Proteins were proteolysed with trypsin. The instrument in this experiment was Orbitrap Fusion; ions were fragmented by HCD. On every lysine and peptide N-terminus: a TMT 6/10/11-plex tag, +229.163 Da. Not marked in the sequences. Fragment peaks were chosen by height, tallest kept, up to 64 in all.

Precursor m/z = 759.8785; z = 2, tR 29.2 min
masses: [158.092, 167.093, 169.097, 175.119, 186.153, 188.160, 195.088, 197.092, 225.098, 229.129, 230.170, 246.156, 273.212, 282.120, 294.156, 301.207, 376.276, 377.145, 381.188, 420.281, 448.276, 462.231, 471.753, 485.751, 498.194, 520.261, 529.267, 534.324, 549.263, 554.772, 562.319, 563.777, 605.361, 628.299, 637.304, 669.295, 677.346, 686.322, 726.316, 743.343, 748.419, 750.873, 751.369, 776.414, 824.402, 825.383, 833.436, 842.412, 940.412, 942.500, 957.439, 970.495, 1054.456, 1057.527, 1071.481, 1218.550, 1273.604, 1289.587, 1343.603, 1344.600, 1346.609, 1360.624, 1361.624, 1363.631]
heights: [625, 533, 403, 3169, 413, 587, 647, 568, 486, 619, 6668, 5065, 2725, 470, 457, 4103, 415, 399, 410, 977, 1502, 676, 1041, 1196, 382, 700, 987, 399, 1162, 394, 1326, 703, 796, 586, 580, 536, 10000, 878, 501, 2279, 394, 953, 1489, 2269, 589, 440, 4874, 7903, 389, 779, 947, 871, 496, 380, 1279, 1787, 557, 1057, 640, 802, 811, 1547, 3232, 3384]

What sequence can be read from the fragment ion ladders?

In neutral form, the 2+ precursor at m/z 759.8785 has a mass of 1517.742 Da.

y ladder from the C-terminus, baseline water + proton = 19.018:
y1 175.119: +156.101 = R
y2 246.156: +71.037 = A
y4 462.231: +216.075 = maybe C + L/I, or D + T, or E + S; order not shown
y5 549.263: +87.032 = S
y6 686.322: +137.059 = H
y7 743.343: +57.021 = G
y8 842.412: +99.069 = V
y9 957.439: +115.027 = D
y10 1071.481: +114.042 = N
y11 1218.550: +147.069 = F
Delta (MH+ - last y): 300.20 = A with the terminal +229.16

b ions read from the N-terminal end; the starting point is a proton (1.007):
b1 301.207: +300.200 = A with the terminal +229.16
b2 448.276: +147.069 = F
b3 562.319: +114.043 = N
b4 677.346: +115.027 = D
b5 776.414: +99.068 = V
b6 833.436: +57.022 = G
b7 970.495: +137.059 = H
b8 1057.527: +87.032 = S
b10 1273.604: +216.077 = maybe C + L/I, or D + T, or E + S; order not shown
Last b -> MH+ - H2O (whole peptide): 227.14 = maybe A + R, or L/I + N, or Q + V; order not shown

From these steps alone: AFNDVGHS[216.077 Da]AR.

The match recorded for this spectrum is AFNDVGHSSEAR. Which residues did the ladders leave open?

216.077: SE, 216.075 by calculation
The whole peptide comes to 1517.743 Da, against 1517.742 measured.

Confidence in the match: 99%
Interpreted peaks:
y1-17 158.092
int GH-28 167.093
y1 175.119
int GH 195.088
int HS 225.098
y2-17 229.129
intact tag 230.170
y2 246.156
a1 273.212
int GHS 282.120
int VGH 294.156
b1 301.207
int FND 377.145
int VGHS 381.188
a2 420.281
b2 448.276
y4 462.231
b7^2+ 485.751
b8-18^2+ 520.261
b8^2+ 529.267
a3 534.324
y5 549.263
b3 562.319
b9-18^2+ 563.777
b10-18^2+ 628.299
b10^2+ 637.304
y6-17 669.295
b4 677.346
y6 686.322
y7-17 726.316
y7 743.343
a5 748.419
precursor-18^2+ 750.873
precursor-17^2+ 751.369
b5 776.414
y8-18 824.402
y8-17 825.383
b6 833.436
y8 842.412
y9-17 940.412
a7 942.500
y9 957.439
b7 970.495
y10-17 1054.456
b8 1057.527
y10 1071.481
y11 1218.550
b10 1273.604